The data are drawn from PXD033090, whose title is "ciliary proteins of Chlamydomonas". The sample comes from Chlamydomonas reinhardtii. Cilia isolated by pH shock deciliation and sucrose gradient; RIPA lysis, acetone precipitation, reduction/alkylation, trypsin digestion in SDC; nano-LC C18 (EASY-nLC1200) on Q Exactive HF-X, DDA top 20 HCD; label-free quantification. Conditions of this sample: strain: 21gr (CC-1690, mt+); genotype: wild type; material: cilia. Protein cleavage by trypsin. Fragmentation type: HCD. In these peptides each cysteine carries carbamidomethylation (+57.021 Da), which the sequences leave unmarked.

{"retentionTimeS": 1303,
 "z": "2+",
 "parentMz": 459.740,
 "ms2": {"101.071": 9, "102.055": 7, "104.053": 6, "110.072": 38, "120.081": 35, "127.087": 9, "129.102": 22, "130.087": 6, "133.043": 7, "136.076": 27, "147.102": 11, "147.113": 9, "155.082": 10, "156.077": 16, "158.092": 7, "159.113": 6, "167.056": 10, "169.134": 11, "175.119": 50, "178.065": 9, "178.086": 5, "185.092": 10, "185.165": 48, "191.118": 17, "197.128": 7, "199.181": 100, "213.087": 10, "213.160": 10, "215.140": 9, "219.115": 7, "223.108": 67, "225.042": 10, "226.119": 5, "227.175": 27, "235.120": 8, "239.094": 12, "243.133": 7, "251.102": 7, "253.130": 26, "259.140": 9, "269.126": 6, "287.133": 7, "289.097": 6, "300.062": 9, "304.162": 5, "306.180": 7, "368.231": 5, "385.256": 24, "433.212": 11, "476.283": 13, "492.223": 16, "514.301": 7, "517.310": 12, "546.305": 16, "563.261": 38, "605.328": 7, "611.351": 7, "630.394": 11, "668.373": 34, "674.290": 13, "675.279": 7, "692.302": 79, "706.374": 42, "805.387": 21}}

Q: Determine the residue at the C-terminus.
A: Arginine [R].

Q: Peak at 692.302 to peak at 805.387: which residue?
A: The separation is 113.085, consistent with leucine or isoleucine (L/I) at residue mass 113.084.

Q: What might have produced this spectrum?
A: LLEAGMER
Estimated confidence: 0.99
Runners-up: none close

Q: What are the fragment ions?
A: y1 +R (175.119); y2 +E (304.162); y4 +GM (492.223); y5 +A (563.261); y6 +E (692.302); y7 +L (805.387); b2 +LL (227.175); y1-NH3 (158.092); y2-NH3 (287.133); y6-H2O (674.290); y6-NH3 (675.279); a2 (199.181); immonium E (102.055); immonium M (104.053)

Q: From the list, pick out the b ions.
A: b2.

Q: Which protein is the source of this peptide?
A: Uncharacterized protein (CHLRE_09g392282v5, A0A2K3DE97), residues 3604 to 3611.